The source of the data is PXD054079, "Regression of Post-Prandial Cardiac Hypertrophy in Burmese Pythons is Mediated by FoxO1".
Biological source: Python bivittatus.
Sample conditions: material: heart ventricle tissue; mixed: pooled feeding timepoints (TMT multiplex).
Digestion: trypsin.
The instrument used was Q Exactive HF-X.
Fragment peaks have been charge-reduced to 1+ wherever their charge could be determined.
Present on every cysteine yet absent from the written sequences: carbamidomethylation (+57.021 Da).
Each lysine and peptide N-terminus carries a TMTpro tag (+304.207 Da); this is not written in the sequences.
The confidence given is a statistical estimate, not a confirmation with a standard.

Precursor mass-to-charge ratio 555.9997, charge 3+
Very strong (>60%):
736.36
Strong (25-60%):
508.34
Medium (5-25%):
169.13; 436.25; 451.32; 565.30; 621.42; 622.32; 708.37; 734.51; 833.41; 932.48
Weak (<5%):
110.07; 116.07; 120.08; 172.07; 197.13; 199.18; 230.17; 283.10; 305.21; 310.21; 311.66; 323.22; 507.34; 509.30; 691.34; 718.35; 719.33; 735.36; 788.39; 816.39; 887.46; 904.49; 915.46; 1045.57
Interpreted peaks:
451.32  y1
508.34  y2
621.42  y3
734.51  y4
436.25  b1
565.30  b2
622.32  b3
736.36  b4
833.41  b5
932.48  b6
1045.57  b7
718.35  b4-H2O
719.33  b4-NH3
816.39  b5-NH3
915.46  b6-NH3
708.37  a4
904.49  a6
169.13  int PV-CO
172.07  int GN
197.13  int PV
310.21  int PVI
305.21  tag ion
Possible peptides:
#1 MEGNPVILGK (prob. 99%)
Modifications: only the fixed ones
Formula: C62[13C]14H130N14[15N]4O20S
Error: -0.5 ppm
Explained intensity: 90%
Bonds covered: 9 of 9
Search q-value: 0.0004
Protein: Mimecan (OGN, A0A9F2N9E9)
Residues: 272-281
Measured neutral mass: 1664.977 Da